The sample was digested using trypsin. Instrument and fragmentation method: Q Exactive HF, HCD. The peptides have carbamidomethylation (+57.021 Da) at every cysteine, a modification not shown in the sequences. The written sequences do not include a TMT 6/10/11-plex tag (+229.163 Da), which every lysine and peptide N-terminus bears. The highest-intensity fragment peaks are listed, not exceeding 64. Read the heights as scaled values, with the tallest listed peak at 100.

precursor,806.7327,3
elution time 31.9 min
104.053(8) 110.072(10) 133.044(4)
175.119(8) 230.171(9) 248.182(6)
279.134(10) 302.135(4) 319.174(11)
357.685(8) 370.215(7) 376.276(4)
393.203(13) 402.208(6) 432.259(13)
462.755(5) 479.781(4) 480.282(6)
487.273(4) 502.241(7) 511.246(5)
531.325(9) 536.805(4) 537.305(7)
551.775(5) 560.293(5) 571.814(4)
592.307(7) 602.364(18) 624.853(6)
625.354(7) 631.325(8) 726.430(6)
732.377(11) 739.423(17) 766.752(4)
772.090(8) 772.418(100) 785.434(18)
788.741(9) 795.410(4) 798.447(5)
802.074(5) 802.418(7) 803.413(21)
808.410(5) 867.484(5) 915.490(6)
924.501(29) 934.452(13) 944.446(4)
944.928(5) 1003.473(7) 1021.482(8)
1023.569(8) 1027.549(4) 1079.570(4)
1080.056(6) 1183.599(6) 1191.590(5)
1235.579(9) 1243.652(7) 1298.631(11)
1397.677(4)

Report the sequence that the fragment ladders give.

Precursor neutral mass is 2417.176 Da (m/z 806.7327, charge state 3+).

We read the y series from the C-terminus, starting from water plus a proton (19.018):
y1 175.119: +156.101 = R
y3 319.174: +144.055 = possibly G + S (order not shown)
y4 432.259: +113.085 = L/I
y5 531.325: +99.066 = V
y6 602.364: +71.039 = A
y7 739.423: +137.059 = H
y8 867.484: +128.061 = Q
y9 924.501: +57.017 = G
y10 1023.569: +99.068 = V
y11 1183.599: +160.030 = C(+57.02)
y12 1298.631: +115.032 = D
Last y ion to MH+: 1119.55 = a stretch of undetermined residues

Stepping through the b ions from the N-terminus, beginning from a proton (1.007):
b(n) 560.293: +559.286 = a stretch of undetermined residues
b(n) 631.325: +71.032 = A
b(n) 732.377: +101.052 = T
b(n) 803.413: +71.036 = A
b(n) 934.452: +131.039 = M
b(n) 1021.482: +87.030 = S
b(n) 1235.579: +214.097 = possibly D + V (order not shown)

Between the cleavages of b 1021.482 and y 1298.631, by the precursor mass: 99.08 = V

Reading, N- to C-terminus: [559.286]ATAMSVDCVGQHAVL[144.055]R (unresolved stretches are given as masses). L stands for leucine or isoleucine, which have the same mass.

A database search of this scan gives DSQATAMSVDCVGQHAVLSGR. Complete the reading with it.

[+229.1629]-DSQ accounts for the 559.286 gap (calc. 559.280).
SG accounts for the 144.055 gap (calc. 144.053).
Peptide mass: 2417.163 Da (calculated).

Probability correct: 99%
Explained peaks: {"104.05": "immonium M", "110.07": "immonium H", "133.04": "immonium C(cam)", "175.12": "y1", "230.17": "whole tag", "302.14": "int. SVD", "319.17": "y3", "370.22": "y7^2", "432.26": "y4", "462.76": "y9^2", "531.33": "y5", "560.29": "b3", "592.31": "y11^2", "602.36": "y6", "631.33": "b4", "732.38": "b5", "739.42": "y7", "803.41": "b6", "867.48": "y8", "924.50": "y9", "934.45": "b7", "944.45": "b16^2", "1003.47": "b8-18", "1021.48": "b8", "1023.57": "y10", "1183.60": "y11", "1235.58": "b10", "1298.63": "y12"}